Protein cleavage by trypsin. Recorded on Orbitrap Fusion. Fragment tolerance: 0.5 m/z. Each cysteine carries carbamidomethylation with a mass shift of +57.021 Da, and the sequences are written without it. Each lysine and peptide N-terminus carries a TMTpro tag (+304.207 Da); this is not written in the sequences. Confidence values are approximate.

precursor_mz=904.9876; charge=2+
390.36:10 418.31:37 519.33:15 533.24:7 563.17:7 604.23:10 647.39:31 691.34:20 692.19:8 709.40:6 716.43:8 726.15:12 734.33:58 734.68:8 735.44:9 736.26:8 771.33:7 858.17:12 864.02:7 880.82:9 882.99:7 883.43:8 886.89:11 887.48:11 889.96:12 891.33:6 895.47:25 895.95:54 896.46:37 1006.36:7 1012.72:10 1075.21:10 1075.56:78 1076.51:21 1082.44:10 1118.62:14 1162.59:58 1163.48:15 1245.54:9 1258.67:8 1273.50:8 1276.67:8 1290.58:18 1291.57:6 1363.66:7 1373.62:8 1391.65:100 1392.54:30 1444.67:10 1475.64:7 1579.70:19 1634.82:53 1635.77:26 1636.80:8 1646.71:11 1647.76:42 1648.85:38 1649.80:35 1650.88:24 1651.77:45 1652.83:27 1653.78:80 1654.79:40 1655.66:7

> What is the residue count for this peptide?
The peptide has 15 residues.

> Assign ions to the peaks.
533.24 y5; 604.23 y6; 691.34 y7; 891.33 y9; 1075.56 y11; 1162.59 y12; 1290.58 y13; 1391.65 y14; 418.31 b1; 519.33 b2; 647.39 b3; 734.33 b4; 1118.62 b8; 1276.67 b10; 1363.66 b11; 1634.82 b14; 1273.50 y13-NH3; 1373.62 y14-H2O; 716.43 b4-H2O; 1258.67 b10-H2O; 390.36 a1; 895.95 parent-H2O++; 692.19 y7 iso1; 1076.51 y11 iso1; 1163.48 y12 iso1; 1291.57 y13 iso1; 1392.54 y14 iso1; 1635.77 b14 iso1

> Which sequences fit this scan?
LTQSPSSLSASVGDR
P(correct): 99%